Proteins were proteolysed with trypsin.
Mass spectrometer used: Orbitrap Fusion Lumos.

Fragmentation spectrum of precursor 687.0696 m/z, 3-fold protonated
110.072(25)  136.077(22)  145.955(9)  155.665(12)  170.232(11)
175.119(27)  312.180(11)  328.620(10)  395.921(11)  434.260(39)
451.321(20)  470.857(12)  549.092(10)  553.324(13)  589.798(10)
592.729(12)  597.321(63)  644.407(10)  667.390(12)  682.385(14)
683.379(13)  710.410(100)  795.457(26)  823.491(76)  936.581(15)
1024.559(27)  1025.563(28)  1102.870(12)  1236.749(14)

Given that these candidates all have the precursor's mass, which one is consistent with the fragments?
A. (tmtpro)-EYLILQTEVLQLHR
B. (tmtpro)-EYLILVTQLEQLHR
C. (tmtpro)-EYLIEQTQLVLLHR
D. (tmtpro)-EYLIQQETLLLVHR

(tmtpro)-EYLILVTQLEQLHR, labeled B.

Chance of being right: 99%
Fragment matches: [(710.410, "b3"), (823.491, "b4"), (597.321, "b2"), (434.260, "b1"), (1025.563, "y8 isotope"), (1024.559, "y8"), (175.119, "y1"), (795.457, "y6"), (110.072, "imm H"), (136.077, "imm Y"), (936.581, "b5"), (553.324, "y4"), (312.180, "y2")]